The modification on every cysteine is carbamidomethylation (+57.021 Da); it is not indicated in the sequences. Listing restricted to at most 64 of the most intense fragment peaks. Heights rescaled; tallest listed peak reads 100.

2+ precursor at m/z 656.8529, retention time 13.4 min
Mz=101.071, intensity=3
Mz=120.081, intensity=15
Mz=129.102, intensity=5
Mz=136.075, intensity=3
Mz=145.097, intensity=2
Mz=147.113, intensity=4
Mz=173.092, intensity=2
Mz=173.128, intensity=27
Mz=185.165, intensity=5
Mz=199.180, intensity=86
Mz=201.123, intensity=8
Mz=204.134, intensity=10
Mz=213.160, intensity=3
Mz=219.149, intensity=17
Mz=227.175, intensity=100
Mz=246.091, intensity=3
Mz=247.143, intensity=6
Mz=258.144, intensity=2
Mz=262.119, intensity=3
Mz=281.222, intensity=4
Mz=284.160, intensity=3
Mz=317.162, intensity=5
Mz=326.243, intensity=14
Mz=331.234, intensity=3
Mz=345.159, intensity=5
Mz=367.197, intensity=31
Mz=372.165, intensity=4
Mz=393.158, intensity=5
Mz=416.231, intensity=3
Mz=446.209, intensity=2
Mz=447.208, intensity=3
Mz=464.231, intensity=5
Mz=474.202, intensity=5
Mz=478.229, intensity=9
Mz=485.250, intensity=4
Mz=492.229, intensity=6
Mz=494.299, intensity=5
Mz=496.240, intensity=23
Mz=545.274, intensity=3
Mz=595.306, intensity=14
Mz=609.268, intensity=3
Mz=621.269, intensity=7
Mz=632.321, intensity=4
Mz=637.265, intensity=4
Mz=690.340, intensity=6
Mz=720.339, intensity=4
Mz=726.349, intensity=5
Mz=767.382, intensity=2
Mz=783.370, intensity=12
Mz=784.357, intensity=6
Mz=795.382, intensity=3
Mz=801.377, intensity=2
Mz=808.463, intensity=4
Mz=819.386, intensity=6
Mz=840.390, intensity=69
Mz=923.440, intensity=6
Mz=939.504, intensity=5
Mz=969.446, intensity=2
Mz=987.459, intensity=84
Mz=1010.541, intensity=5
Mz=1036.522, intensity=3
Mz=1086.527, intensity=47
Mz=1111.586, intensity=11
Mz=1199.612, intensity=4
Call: LLVFGGMVEYGK
ID confidence: 99%
Modified residues: none
Molecular formula: C62H97N13O16S
Theoretical neutral mass: 1311.6897 Da
Precursor error: +1.2 ppm
Bonds covered: 11 of 11
Precursor neutral mass: 1311.691 Da
Residues whose order the peaks leave open: none
Matched peaks: {"120.081": "immonium F", "129.102": "y1-H2O", "136.075": "immonium Y", "147.113": "y1", "185.165": "internal LV-CO", "199.180": "a2", "204.134": "y2", "213.160": "internal LV", "219.149": "internal VF-CO", "227.175": "b2", "246.091": "internal GGM", "247.143": "internal VF", "262.119": "internal FGG", "326.243": "b3", "345.159": "internal GGMV", "367.197": "y3", "393.158": "internal FGGM", "478.229": "y4-H2O", "496.240": "y4", "595.306": "y5", "726.349": "y6", "783.370": "y7", "840.390": "y8", "969.446": "y9-H2O", "987.459": "y9", "1086.527": "y10", "1199.612": "y11"}

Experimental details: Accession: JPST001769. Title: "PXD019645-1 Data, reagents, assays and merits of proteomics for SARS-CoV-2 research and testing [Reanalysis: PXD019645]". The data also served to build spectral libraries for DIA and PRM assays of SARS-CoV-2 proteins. Enzymatic digestion was performed using trypsin. Mass spectrometer used: Orbitrap Fusion Lumos.